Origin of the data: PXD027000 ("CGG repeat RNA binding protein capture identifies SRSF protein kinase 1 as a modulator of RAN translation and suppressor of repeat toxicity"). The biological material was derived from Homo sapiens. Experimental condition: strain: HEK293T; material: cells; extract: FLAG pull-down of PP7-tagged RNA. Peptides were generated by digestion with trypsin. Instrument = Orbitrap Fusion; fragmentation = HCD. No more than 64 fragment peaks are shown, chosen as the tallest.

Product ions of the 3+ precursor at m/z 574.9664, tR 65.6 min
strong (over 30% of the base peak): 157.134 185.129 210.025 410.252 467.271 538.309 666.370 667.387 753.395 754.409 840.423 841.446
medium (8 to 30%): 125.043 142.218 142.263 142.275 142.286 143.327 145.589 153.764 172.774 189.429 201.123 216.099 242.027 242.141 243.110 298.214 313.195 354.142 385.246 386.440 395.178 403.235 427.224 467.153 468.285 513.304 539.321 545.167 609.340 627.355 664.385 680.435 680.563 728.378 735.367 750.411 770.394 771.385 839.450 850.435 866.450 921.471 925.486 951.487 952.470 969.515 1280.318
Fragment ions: y3 +TGK[Label:13C(6)15N(2)] at 313.20, y4 +P at 410.25, y5 +G at 467.27, y6 +A at 538.31, y7 +A at 609.34, y8 +G at 666.37, y9 +S at 753.40, y10 +S at 840.42, b2 +LA at 185.13, b3 +L at 298.21, b4 +S at 385.25, b5 +Q at 513.30, b6 +N at 627.36, b8-NH3 at 866.45, b9-H2O at 952.47, a2 at 157.13, int. LS at 201.12, int. SQ at 216.10, int. QN at 243.11
Putative peptide: LALSQNQQSSGAAGPTGK[Label:13C(6)15N(2)]
Probability correct: 99%
Other contenders: none
Calculated mass: 1721.8788 Da
Error: -0.8 ppm
Cleavages seen: 13 of 17
Protein: Luc7-like protein 3 (LUC7L3, O95232)
Neutral mass: 1721.877 Da
Order not fixed by the main ion series: L1-A2, T16-K18